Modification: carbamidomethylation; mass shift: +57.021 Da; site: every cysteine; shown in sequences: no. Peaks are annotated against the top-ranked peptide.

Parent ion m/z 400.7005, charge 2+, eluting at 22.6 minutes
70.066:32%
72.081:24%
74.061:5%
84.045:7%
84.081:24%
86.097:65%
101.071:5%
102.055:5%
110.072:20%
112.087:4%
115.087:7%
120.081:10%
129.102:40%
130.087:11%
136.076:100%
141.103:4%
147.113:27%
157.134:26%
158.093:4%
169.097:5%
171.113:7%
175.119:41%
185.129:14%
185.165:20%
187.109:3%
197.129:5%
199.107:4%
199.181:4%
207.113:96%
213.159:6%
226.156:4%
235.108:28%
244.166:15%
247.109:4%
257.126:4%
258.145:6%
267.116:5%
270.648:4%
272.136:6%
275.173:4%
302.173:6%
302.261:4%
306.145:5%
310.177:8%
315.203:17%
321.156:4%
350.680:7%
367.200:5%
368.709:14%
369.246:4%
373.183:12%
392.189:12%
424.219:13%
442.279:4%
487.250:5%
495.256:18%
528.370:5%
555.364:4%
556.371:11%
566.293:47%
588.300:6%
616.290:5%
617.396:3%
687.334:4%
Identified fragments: 147.113 = y1; 310.177 = y2; 367.200 = y3; 424.219 = y4; 495.256 = y5; 566.293 = y6; 235.108 = b2; 306.145 = b3; 129.102 = y1-H2O; 130.087 = y1-NH3; 207.113 = a2; 392.189 = prec-NH3(2+); 257.126 = int. AAGG; 84.081 = imm K-NH3; 136.076 = imm Y
Interpretation: AYAAGGYK
Probability: 99%
Runners-up: none close
Formula: C37H53N9O11 | Monoisotopic mass: 799.3865 Da | Precursor error: -0.0 ppm | Bond coverage: 6 of 7 | Protein: MRPL25 domain-containing protein (Esi_0058_0050, D7G4S4) | Position in protein: 162-169 | Species: Ectocarpus siliculosus | Stretches of unproven order: A1-Y2

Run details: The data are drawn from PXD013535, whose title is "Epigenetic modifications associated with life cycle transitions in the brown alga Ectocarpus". In terms of species, the sample is from Ectocarpus siliculosus. Sample conditions: strain: Ec32; material: histones from isolated nuclei; extract: acid-extracted histones, SDS-PAGE gel band, protease digest. Protease: trypsin. The instrument was Q Exactive HF-X, and the fragmentation method was HCD.